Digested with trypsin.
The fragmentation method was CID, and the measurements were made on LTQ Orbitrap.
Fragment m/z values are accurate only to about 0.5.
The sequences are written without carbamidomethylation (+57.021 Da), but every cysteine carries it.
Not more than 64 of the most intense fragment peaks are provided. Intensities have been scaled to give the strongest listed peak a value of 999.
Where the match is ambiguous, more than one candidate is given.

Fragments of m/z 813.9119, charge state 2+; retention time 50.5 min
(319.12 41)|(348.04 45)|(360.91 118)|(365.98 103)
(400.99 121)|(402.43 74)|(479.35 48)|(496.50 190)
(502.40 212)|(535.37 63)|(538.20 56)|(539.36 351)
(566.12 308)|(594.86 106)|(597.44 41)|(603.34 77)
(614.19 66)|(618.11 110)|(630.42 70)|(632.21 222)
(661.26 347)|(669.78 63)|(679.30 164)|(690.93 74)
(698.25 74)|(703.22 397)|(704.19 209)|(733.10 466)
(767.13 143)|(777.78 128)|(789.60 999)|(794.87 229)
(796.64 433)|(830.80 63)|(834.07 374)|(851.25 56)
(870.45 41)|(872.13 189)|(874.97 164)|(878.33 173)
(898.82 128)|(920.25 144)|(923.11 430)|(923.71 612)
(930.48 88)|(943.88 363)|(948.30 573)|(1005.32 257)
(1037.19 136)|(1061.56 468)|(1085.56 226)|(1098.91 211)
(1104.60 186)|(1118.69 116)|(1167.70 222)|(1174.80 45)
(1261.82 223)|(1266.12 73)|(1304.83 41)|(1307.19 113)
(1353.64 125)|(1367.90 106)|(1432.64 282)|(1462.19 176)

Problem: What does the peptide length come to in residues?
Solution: 14 amino acid residues.

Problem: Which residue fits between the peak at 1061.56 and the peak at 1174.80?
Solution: A difference of 113.24 is observed; it matches leucine or isoleucine (L/I), residue mass 113.08.

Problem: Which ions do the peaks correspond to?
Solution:
360.91	y3
948.30	y8
1061.56	y9
1174.80	y10
1261.82	y11
365.98	b3
566.12	b5
679.30	b6
923.11	b8
1167.70	b10
1353.64	b12
930.48	y8-H2O
348.04	b3-H2O
661.26	b6-H2O
538.20	a5

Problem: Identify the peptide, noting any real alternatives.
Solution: M[Oxidation]AFSLLEDPFVSVR (0.99)